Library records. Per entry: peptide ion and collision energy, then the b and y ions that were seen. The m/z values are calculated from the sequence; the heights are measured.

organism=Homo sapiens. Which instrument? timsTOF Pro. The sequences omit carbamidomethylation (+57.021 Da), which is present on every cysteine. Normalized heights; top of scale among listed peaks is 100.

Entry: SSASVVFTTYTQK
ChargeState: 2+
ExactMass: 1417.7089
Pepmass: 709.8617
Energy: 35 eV
Mz: [376.219,432.209,531.277,539.282,640.330,741.378,880.441,888.446,987.515,1043.504,1086.583,1173.615]
h: [25,66,42,100,62,51,27,78,71,34,39,34]
ion: ["y3","b5","b6","y4","y5","y6","b9","y7","y8","b10","y9","y10"]

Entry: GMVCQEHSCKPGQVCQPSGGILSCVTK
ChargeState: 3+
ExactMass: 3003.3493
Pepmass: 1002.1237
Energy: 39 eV
Mz: [576.227,594.292,705.269,842.328,894.443,929.360,943.892,992.418,1118.587]
h: [100,66,76,57,52,61,75,40,47]
ion: ["b5","y5","b6","b7","y17²⁺","b8","b16²⁺","b17²⁺","y11"]

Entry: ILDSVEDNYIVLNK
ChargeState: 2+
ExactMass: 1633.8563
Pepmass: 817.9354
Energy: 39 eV
Mz: [374.240,473.308,586.392,863.499,978.525,1107.568,1261.631,1293.668,1408.695]
h: [84,63,94,66,100,70,51,68,47]
ion: ["y3","y4","y5","y7","y8","y9","b11","y11","y12"]

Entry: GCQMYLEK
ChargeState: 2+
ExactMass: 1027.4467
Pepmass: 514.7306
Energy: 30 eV
Mz: [276.155,346.118,389.239,477.158,552.303,683.343,753.306,811.402]
h: [32,27,31,31,56,100,28,100]
ion: ["y2","b3","y3","b4","y4","y5","b6","y6"]

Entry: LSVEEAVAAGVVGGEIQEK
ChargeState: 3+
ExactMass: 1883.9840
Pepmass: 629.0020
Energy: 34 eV
Mz: [300.192,404.214,430.230,508.275,517.298,629.314,646.341,703.362,760.384,799.420,859.452,870.457,927.478,958.520,1015.542,1157.616]
h: [8,100,90,83,99,60,44,55,63,40,57,36,73,37,77,41]
ion: ["b3","y3","y8²⁺","y10²⁺","y4","b6","y5","y6","y7","b8","y8","b9","b10","y9","y10","y12"]

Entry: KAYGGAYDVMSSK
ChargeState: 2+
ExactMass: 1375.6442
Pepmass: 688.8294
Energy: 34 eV
Mz: [321.177,420.224,452.217,666.313,826.373,829.376,900.413,925.441,957.435,1014.456,1056.482,1177.519,1248.557]
h: [49,66,86,100,67,51,65,29,31,55,51,84,17]
ion: ["y3","b4","y4","y6","b8","y7","y8","b9","y9","y10","b10","y11","y12"]

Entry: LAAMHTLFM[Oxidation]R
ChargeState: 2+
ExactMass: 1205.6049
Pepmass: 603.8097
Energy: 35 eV
Mz: [256.166,387.206,524.265,582.307,625.313,683.354,738.397,820.413,951.454,1022.491,1093.528]
h: [59,36,33,100,35,49,27,21,49,41,26]
ion: ["b3","b4","b5","y4","b6","y5","b7","y6","y7","y8","y9"]

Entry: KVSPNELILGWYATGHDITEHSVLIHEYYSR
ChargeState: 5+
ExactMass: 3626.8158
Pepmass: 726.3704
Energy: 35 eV
Mz: [315.203,328.174,384.716,427.693,526.298,588.278,655.341,702.357,717.320,768.425,817.402,854.379,881.509,967.463,994.593,999.987,1051.615,1079.022,1080.547,1179.616]
h: [51,86,100,65,15,41,69,44,6,38,43,42,15,24,25,51,38,31,36,26]
ion: ["b3","b6²⁺","b7²⁺","y6²⁺","b5","y4","b6","y11²⁺","y5","b7","y13²⁺","y6","b8","y7","b9","y16²⁺","b10","y18²⁺","y8","y9"]